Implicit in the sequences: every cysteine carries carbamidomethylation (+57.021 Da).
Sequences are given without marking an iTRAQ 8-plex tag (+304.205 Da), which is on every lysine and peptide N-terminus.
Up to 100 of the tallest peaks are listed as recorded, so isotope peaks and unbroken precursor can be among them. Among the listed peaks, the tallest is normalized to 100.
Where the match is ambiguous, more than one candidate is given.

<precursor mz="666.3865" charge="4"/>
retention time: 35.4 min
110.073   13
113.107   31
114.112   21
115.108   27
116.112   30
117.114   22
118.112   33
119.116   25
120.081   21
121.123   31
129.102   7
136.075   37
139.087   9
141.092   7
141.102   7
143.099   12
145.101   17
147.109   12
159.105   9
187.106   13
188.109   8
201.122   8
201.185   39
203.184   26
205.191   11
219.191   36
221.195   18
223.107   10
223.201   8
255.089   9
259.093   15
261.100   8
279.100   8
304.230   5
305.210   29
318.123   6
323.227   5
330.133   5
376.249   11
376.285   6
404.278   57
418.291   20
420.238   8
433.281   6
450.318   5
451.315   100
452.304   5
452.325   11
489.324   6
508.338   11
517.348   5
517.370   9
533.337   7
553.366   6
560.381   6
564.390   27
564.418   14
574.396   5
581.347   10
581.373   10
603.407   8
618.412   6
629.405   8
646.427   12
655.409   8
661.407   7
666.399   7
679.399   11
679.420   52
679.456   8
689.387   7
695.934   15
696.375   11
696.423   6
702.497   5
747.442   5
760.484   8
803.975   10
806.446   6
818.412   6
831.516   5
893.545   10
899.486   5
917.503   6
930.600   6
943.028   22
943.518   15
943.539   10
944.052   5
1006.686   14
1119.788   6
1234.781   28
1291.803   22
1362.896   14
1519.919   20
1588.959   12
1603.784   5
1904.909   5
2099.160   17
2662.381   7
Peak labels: 113.107 reporter; 114.112 reporter; 115.108 reporter; 116.112 reporter; 117.114 reporter; 118.112 reporter; 119.116 reporter; 121.123 reporter; 136.075 imm. Y; 305.210 cleaved tag; 376.285 a1; 404.278 b1; 451.315 y1; 517.370 b2; 560.381 b5++; 564.390 y2; 574.396 b3; 603.407 internal LGK; 661.407 y3-H2O; 679.420 y3; 695.934 b8++; 760.484 y4-H2O; 803.975 b10++; 943.028 b12++; 1006.686 b4; 1119.788 b5; 1234.781 b6; 1291.803 b7; 1519.919 b9; 1588.959 b10-H2O; 2099.160 b14
Suggested sequence: VLGKLDGVESYDVDLK
Conf.: very strong, 99%
PTMs: only the fixed ones
Explained intensity: 52%
Backbone bonds with an ion: 14 of 15
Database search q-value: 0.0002
Protein: Copper transport protein (Ahy_A09g042585, A0A444XRZ2)
Protein positions: 23-38

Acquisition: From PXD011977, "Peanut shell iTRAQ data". The sample material stems from Arachis hypogaea. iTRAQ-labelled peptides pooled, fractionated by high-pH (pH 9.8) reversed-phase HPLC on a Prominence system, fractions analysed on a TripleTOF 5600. Recorded for this sample: run type: fraction series; material: shell; extract: high-pH reversed-phase peptide fraction; itraq channels: mixed treatment conditions. enzyme=trypsin. Acquisition instrument: TripleTOF 5600.